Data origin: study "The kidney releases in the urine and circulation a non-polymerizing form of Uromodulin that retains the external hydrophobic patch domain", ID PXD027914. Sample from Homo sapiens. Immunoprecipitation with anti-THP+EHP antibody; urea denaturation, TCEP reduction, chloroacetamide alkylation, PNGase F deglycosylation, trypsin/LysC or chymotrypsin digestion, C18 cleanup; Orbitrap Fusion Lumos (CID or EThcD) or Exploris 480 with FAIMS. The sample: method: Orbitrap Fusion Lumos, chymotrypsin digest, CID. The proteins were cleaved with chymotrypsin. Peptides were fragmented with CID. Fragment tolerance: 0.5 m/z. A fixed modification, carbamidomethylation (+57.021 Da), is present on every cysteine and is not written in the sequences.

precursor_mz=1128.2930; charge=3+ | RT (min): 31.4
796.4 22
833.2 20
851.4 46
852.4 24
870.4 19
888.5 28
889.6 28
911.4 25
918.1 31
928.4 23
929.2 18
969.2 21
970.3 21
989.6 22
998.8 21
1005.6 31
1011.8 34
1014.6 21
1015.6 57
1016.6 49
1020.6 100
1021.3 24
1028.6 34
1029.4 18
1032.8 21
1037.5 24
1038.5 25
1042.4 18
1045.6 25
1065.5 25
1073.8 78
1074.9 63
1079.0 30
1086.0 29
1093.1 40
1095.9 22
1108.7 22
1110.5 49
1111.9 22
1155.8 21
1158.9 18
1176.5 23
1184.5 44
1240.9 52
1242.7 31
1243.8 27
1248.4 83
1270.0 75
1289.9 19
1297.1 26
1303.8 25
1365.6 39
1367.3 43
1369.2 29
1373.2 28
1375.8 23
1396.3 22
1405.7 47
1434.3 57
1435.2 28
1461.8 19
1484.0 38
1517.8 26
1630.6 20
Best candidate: KCKVSNKGLPAPIEKTISKTKGQ(deam)PREPQVY [30%]
Precursor neutral mass: 3381.857 Da
Explained peaks: y7-H2O (870.4), y7 (888.5), y24³⁺ (889.6), b9 (1015.6), y21²⁺ (1184.5), b23²⁺ (1248.4), y23²⁺ (1270.0), b24²⁺ (1297.1), y11 (1303.8), b13-H2O (1375.8), y26²⁺ (1434.3), y27²⁺ (1484.0)